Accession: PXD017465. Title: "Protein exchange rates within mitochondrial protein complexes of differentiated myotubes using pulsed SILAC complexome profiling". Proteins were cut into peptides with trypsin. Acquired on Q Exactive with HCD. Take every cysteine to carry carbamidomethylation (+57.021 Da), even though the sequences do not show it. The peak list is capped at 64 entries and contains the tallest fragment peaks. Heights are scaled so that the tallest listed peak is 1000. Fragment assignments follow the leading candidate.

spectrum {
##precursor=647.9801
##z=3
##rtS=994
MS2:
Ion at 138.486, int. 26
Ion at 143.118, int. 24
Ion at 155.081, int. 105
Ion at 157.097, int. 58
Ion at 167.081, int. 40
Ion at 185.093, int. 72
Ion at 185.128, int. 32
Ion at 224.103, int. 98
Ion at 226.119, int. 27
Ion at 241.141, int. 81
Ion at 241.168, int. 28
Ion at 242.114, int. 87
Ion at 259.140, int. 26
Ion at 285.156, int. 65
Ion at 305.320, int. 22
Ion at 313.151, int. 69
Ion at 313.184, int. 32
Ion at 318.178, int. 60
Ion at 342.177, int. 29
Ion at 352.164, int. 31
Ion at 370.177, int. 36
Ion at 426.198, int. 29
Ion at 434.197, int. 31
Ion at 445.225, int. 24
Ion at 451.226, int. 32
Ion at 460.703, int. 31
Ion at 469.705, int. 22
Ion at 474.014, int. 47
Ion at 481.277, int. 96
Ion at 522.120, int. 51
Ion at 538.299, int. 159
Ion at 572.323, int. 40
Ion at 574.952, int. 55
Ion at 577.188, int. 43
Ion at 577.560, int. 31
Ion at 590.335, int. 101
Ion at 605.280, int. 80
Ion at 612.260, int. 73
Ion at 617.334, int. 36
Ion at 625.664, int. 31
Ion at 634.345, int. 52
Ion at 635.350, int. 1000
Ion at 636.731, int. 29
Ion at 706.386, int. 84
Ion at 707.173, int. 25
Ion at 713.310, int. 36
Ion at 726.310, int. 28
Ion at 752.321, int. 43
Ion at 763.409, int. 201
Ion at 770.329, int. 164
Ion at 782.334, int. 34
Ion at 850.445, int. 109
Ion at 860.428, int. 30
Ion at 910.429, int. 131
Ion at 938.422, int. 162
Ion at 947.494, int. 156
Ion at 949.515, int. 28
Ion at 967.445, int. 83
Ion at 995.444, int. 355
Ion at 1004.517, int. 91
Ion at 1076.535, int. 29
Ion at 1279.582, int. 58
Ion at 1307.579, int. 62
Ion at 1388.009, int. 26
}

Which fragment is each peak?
{"185.13": "y1", "313.18": "y3", "157.10": "y3(2+)", "481.28": "y5", "241.14": "y5(2+)", "538.30": "y6", "635.35": "y7", "318.18": "y7(2+)", "706.39": "y8", "763.41": "y9", "850.45": "y10", "947.49": "y11", "1004.52": "y12", "426.20": "b4", "242.11": "b5(2+)", "612.26": "b6", "713.31": "b7", "770.33": "b8", "434.20": "b9(2+)", "938.42": "b10", "995.44": "b11", "1307.58": "b15", "752.32": "b8-H2O", "460.70": "b10-H2O(2+)", "910.43": "a10", "967.45": "a11", "155.08": "int GP", "167.08": "int PS-H2O", "185.09": "int PS", "226.12": "int GPA", "313.15": "int AGPS"}

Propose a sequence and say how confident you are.
SGDR[+10.0083]GETGPAGPSGAPGPAGAR[+10.0083] - 99%

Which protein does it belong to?
Collagen alpha-1(III) chain (Col3a1, P08121), residues 1060 to 1081.

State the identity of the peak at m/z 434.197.
The signal at m/z 434.197 is annotated b9(2+): the first 9 residues (SGDRGETGP), charge 2+.

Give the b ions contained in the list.
b4, b5, b6, b7, b8, b9, b10, b11 and b15.